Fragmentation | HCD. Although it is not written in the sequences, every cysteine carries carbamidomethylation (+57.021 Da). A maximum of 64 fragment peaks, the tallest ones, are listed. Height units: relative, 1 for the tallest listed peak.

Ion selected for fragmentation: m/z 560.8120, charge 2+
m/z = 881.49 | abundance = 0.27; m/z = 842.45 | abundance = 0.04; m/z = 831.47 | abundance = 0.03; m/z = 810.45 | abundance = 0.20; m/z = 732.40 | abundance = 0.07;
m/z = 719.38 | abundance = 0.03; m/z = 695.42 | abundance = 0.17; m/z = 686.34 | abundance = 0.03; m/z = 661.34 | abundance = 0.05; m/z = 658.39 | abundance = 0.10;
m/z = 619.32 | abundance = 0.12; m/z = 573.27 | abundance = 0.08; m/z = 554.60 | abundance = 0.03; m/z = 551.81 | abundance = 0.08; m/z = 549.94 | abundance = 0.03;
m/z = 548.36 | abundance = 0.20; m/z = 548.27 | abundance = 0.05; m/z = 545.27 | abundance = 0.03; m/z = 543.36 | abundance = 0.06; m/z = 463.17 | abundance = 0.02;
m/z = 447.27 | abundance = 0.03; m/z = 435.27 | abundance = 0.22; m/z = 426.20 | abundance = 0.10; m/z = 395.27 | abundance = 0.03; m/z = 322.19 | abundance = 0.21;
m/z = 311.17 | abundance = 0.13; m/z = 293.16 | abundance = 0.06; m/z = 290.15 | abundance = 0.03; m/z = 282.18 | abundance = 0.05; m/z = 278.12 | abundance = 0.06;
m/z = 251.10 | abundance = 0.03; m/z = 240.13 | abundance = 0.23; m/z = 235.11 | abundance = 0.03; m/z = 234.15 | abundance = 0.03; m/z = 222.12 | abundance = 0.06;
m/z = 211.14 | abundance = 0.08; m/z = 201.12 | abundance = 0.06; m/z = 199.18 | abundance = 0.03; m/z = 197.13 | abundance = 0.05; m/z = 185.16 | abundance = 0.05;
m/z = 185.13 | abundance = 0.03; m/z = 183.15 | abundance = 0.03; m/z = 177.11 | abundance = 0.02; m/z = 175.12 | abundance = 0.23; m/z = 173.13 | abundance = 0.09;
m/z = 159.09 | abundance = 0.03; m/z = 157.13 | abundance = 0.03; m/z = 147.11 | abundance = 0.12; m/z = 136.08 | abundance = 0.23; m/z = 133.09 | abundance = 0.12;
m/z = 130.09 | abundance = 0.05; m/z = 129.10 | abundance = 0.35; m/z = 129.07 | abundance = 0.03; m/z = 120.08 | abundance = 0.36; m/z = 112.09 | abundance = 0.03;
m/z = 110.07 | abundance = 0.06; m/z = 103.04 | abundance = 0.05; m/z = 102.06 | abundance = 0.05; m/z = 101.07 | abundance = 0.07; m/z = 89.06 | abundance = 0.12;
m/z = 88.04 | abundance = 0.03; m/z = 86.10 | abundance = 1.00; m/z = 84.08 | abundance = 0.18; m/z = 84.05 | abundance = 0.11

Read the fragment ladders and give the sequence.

Charge 2+ and m/z 560.8120 put the neutral mass of the precursor at 1119.609 Da.

y series from the C-terminal end, starting value H2O + H+ (19.018):
y1 175.12: +156.10 = R
y2 322.19: +147.07 = F
y3 435.27: +113.08 = L/I
y4 548.36: +113.09 = L/I
y5 695.42: +147.06 = F
y6 810.45: +115.03 = D
y7 881.49: +71.04 = A
Delta (MH+ - last y): 239.13 = a gap of unknown composition

Stepping through the b ions from the N-terminus, beginning from a proton (1.007):
b 240.13: +239.12 = a gap of unknown composition
b 311.17: +71.04 = A
b 426.20: +115.03 = D
b 573.27: +147.07 = F
b 686.34: +113.07 = L/I
Between the last b ion and the whole peptide (MH+ - H2O): 416.27 = a gap of unknown composition

Together the steps give [239.12]ADFLLFR, with each open stretch written as its mass. Each L may be isoleucine.

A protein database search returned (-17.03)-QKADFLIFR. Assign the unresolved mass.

Gap 239.12 -> (-17.03)-QK (239.127)
Calculated mass 1119.608 Da; observed 1119.609 Da.

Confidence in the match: 99%
Interpreted peaks:
L/I immonium: 86.10
F immonium: 120.08
y7: 881.49
y1: 175.12
b2: 240.13
y3: 435.27
y2: 322.19
y4: 548.36
y6: 810.45
K-NH3 immonium: 84.08
y5: 695.42
b3: 311.17
a1: 84.05
b4: 426.20
b5: 573.27
precursor-H2O^2: 551.81
Q immonium: 101.07
b3-H2O: 293.16
b2-H2O: 222.12
b6: 686.34
D immonium: 88.04
R-NH3 immonium: 112.09
a5: 545.27